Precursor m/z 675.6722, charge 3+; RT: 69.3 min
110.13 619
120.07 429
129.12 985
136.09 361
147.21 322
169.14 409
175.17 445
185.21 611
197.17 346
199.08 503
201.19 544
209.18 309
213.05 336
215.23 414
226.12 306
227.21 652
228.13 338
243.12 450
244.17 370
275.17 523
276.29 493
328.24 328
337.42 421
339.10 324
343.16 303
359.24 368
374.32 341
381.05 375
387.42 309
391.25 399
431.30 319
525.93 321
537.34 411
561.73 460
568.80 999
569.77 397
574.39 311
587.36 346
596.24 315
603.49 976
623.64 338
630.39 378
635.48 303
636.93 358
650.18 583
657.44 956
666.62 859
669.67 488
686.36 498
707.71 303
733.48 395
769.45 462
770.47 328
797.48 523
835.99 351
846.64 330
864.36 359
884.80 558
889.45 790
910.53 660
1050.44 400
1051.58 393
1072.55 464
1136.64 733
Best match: FKDPDASQPEIM(ox)LYVAGK
Assignment confidence: confident
PTMs: oxidation on M12
Monoisotopic mass: 2023.9925 Da
Share of listed intensity explained: 28%
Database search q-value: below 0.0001
Precursor neutral mass: 2023.995 Da
Assignments:
m/z 568.80: y10++
m/z 129.12: y1-H2O+
m/z 889.45: b8+
m/z 1136.64: y10+
m/z 910.53: y8+
m/z 797.48: y7+
m/z 275.17: y3+
m/z 669.67: p-H2O+++
m/z 769.45: y14++
m/z 120.07: immonium F
m/z 537.34: y5+
m/z 391.25: b3+
m/z 136.09: immonium Y
m/z 374.32: y4+
m/z 147.21: y1+

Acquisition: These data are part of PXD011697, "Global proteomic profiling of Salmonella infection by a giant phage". Origin (species): Salmonella phage SPN3US. Sample conditions: material: cells; medium: M9CA medium with glucose. The protease used was trypsin. Instrument | Orbitrap Fusion Lumos. Low-resolution MS/MS; allow 0.5 m/z on fragment masses.